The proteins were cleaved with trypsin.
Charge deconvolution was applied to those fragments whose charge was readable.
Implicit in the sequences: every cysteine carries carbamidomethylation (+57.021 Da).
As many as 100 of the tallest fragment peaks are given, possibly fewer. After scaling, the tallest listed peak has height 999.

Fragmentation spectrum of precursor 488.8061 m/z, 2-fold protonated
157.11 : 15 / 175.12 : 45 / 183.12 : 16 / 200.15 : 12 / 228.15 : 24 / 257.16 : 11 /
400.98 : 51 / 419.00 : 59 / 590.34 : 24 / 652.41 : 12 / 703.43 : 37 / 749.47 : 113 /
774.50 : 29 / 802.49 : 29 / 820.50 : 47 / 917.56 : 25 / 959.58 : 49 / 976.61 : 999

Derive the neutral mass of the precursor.
From (m/z − 1.00728) × 2 we get 975.598 Da.

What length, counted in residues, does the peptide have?
It contains 9 residues.

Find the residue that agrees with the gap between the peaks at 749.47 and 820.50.
Subtraction gives 71.03, which matches the residue mass of alanine (A) (71.04).

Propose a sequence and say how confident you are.
RAPPPALVR
Match probability: 99%

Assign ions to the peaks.
- y(1), 175.12
- y(6), 652.41
- y(7), 749.47
- y(8), 820.50
- b(2), 228.15
- b(6), 590.34
- b(7), 703.43
- b(8), 802.49
- y(1)-H2O, 157.11
- y(2)-NH3, 257.16
- a(2), 200.15
- a(8), 774.50
- prec, 976.61